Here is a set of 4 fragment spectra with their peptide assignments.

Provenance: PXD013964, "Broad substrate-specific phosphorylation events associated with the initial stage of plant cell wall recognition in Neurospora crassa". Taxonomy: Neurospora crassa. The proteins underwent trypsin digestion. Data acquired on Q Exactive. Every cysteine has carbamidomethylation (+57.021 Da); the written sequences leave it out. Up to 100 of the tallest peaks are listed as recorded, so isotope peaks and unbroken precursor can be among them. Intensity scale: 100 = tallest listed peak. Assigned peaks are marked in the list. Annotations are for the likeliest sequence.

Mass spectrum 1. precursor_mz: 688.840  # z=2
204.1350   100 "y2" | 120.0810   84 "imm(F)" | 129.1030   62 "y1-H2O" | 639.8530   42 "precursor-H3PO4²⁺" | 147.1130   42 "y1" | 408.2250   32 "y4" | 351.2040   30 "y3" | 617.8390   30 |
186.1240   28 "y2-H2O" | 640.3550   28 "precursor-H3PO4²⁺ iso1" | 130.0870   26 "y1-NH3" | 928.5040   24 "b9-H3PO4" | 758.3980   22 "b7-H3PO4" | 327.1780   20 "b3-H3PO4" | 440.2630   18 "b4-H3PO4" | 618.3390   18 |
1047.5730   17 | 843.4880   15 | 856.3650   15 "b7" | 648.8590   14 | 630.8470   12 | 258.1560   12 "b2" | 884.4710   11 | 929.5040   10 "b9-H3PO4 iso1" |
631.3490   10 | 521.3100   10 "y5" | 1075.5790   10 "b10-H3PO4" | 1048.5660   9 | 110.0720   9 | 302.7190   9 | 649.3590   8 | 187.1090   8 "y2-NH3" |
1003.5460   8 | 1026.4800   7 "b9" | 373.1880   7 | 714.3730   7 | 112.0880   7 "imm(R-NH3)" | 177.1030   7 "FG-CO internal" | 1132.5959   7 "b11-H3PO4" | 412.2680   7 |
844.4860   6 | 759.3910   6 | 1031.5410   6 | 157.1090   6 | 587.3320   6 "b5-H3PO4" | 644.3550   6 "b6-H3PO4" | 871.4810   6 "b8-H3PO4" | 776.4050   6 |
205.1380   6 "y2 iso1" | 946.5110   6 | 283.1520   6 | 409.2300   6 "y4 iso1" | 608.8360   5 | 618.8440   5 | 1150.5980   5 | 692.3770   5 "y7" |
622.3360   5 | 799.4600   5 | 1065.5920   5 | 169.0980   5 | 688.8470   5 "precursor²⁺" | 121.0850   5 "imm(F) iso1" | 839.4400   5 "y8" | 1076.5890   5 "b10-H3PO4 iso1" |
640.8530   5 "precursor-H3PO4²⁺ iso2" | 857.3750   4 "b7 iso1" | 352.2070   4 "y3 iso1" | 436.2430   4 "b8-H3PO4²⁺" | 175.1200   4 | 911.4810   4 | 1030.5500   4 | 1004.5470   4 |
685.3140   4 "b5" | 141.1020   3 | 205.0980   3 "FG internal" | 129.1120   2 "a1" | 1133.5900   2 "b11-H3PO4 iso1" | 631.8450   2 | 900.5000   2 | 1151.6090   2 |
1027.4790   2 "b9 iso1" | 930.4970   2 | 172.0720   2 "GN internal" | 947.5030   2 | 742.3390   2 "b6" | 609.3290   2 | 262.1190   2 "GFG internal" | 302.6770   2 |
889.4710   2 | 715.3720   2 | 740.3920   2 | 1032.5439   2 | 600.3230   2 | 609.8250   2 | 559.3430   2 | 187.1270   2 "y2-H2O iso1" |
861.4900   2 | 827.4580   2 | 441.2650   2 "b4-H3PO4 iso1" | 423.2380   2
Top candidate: RTS[Phospho]IFGNLGFGK [95%]

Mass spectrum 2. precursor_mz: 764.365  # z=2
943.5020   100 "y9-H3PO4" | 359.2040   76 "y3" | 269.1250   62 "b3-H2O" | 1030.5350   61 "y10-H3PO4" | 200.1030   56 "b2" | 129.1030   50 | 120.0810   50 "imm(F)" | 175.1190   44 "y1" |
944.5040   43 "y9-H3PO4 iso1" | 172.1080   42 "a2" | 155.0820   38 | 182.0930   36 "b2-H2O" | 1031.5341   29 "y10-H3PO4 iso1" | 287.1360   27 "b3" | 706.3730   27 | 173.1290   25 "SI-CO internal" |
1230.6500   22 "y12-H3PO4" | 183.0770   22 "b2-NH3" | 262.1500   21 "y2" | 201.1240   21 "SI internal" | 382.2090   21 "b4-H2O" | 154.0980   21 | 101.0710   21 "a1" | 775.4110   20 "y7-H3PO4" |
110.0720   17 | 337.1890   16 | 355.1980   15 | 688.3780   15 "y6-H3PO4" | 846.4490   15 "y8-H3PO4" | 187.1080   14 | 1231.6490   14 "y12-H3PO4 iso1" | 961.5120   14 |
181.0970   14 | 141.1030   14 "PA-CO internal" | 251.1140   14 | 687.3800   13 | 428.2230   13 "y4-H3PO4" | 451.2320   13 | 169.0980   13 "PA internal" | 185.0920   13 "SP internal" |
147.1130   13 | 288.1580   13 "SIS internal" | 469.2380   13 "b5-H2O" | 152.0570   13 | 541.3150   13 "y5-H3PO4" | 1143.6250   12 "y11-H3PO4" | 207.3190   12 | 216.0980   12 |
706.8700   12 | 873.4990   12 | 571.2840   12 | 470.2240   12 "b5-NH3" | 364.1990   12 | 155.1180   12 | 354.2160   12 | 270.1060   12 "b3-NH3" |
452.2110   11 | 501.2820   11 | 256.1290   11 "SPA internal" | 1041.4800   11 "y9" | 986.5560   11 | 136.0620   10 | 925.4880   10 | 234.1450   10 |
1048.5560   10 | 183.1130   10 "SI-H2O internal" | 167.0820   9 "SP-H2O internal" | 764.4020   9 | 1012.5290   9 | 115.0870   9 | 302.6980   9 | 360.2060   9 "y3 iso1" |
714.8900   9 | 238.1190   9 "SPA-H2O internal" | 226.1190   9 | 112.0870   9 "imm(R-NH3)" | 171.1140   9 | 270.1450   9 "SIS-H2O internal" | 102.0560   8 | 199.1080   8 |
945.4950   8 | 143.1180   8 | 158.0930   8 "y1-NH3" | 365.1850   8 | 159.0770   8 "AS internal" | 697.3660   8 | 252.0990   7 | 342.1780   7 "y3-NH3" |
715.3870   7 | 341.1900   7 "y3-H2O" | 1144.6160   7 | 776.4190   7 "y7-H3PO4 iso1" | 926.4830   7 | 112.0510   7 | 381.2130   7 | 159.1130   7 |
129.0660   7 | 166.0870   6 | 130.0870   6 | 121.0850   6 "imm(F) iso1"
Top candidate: QASISPASFLS[Phospho]PSR [99%]

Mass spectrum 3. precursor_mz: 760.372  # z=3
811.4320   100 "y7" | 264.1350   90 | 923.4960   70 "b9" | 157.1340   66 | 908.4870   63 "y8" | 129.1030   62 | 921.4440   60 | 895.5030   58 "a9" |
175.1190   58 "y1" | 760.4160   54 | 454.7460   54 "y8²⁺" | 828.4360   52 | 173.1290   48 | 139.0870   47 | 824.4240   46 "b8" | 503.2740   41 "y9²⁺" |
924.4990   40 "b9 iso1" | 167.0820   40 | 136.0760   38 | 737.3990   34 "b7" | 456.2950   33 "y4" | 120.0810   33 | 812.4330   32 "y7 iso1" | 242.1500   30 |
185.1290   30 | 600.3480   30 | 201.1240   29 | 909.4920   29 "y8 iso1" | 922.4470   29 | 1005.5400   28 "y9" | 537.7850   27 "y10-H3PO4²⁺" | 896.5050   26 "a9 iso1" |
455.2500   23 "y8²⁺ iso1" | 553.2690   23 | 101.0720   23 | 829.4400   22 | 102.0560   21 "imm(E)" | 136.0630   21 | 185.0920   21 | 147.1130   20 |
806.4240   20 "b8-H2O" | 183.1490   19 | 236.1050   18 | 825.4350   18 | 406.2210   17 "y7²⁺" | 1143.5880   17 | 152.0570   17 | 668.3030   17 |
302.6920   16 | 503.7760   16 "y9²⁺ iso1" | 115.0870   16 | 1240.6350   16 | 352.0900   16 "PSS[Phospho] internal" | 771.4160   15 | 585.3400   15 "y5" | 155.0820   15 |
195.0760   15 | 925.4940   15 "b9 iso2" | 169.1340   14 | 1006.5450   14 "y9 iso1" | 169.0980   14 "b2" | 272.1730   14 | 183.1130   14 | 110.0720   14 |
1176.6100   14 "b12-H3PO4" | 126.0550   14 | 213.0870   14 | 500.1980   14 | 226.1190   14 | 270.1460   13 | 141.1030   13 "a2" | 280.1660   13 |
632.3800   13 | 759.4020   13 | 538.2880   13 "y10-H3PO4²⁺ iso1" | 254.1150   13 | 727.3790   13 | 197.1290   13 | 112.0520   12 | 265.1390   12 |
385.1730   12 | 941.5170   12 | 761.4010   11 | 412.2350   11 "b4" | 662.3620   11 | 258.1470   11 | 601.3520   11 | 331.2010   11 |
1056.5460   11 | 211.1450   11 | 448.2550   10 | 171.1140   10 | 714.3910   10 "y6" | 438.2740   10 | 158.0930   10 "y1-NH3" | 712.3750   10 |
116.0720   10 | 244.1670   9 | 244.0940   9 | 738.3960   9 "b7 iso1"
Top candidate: APSRLPDSVPSS[Phospho]PPPEEPLAR [85%]; APSRLPDSVPS[Phospho]SPPPEEPLAR [15%]

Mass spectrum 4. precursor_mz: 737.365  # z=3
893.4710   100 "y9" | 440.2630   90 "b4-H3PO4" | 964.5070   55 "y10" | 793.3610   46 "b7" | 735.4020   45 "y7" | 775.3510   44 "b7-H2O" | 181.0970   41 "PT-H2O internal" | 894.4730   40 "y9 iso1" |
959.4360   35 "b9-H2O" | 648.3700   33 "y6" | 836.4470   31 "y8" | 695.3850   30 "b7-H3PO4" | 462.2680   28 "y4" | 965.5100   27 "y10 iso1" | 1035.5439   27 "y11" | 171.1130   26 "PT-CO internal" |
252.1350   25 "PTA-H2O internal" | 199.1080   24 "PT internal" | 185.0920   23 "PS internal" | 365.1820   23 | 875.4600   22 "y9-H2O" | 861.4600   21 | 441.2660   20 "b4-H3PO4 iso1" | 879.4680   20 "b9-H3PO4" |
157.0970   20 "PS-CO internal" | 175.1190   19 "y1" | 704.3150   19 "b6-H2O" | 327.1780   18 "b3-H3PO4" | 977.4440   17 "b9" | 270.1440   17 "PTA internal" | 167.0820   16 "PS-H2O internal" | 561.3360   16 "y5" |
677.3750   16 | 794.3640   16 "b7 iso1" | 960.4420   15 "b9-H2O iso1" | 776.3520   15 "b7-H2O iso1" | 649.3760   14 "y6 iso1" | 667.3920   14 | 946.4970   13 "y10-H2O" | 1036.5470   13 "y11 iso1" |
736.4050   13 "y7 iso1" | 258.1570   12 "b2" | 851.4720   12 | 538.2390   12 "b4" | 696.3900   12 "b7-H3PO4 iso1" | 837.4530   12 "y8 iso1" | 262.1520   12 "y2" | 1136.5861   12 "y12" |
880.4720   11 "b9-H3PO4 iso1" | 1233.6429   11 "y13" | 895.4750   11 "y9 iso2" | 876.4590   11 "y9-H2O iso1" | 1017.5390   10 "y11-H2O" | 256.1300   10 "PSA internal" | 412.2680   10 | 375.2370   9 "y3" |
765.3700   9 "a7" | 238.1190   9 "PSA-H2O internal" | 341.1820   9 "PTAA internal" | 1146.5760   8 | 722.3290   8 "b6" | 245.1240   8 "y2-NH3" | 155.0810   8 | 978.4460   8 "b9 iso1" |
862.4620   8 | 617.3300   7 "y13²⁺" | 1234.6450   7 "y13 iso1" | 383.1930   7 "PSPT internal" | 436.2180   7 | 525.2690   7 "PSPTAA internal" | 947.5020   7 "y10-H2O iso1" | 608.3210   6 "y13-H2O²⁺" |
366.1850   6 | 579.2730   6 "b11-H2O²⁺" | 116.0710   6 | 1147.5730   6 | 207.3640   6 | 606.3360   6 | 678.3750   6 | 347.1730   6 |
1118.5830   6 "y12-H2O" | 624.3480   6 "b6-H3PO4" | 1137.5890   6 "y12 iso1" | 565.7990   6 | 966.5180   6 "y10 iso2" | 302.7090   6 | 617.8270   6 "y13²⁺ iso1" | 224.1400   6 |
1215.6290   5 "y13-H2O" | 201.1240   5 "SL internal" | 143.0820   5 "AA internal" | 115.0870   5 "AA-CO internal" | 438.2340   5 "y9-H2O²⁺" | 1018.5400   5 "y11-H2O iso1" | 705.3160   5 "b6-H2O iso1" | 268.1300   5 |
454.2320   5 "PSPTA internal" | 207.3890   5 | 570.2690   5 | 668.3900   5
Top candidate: RTS[Phospho]LPSAPSPTAAGTSSVSLSR [85%]; RT[Phospho]SLPSAPSPTAAGTSSVSLSR [10%]